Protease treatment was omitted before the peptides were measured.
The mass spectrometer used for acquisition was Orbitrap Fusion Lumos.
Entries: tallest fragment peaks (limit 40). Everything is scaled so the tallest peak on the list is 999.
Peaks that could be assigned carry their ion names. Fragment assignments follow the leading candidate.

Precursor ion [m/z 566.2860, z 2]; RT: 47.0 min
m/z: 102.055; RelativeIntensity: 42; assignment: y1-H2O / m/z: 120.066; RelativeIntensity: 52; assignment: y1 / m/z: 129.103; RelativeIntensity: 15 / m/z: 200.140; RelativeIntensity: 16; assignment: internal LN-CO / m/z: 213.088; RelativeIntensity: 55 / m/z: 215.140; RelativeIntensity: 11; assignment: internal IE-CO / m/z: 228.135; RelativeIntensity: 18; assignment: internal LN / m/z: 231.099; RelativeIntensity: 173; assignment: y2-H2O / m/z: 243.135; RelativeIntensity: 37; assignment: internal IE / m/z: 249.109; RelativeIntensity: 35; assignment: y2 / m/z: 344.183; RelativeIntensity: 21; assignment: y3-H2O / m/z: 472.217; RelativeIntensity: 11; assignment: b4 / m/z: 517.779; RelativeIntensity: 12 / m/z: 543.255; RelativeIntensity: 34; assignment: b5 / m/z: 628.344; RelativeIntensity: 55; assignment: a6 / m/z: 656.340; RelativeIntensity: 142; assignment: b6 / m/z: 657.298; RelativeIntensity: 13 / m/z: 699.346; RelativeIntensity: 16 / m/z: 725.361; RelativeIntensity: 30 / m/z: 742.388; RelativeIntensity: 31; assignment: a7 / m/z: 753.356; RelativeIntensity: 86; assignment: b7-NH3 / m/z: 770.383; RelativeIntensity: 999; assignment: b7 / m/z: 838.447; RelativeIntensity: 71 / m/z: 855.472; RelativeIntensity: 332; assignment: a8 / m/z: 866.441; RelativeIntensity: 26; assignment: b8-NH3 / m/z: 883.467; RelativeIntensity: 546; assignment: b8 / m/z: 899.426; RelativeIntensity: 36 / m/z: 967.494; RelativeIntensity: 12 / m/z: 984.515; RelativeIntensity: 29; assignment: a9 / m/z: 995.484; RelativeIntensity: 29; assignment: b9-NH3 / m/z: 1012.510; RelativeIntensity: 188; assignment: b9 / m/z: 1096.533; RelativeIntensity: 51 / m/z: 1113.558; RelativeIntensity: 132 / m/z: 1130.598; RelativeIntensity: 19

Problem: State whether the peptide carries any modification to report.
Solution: No, none to report.

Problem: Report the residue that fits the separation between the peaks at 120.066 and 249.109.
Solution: With a residue mass of 129.043, glutamate (E) matches the gap of 129.043.

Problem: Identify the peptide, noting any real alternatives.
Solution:
  AERDALNIET (confident)

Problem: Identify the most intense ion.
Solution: Ion b7 is the peak at m/z 770.383: the first 7 residues (AERDALN), charge 1+.

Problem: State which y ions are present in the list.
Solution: y1 and y2.